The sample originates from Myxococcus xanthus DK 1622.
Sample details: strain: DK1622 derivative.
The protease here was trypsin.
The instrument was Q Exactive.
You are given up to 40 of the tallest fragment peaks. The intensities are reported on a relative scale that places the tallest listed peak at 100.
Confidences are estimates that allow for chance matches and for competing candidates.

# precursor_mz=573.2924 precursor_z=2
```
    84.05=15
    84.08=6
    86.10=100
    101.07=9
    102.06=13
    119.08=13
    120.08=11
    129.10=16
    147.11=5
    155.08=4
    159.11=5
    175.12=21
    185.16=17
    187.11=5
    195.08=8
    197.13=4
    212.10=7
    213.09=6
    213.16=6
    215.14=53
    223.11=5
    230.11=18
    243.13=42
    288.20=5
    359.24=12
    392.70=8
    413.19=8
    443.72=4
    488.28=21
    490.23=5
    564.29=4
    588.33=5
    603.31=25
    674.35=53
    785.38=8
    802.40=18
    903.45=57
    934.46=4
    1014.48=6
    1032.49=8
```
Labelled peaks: 175.12 = y1 +R; 288.20 = y2 +L; 359.24 = y3 +A; 488.28 = y4 +E; 603.31 = y5 +D; 674.35 = y6 +A; 802.40 = y7 +Q; 903.45 = y8 +T; 1032.49 = y9 +E; 243.13 = b2 +LE; 785.38 = y7-NH3; 392.70 = y7-H2O++; 443.72 = y8-NH3++; 1014.48 = y9-H2O; 215.14 = a2; 564.29 = p-H2O++; 212.10 = int. TQ-H2O; 230.11 = int. TQ; 84.05 = imm(E-H2O); 86.10 = imm(L/I); 101.07 = imm(Q); 102.06 = imm(E)
Top candidate: LETQADEALR [high]
Precursor mass error: -1.9 ppm
Bond coverage: 9 of 9
Protein: Phosphate transport regulator (MXAN_2281, Q1DA21)
Protein positions: 151-160
Taxon: Myxococcus xanthus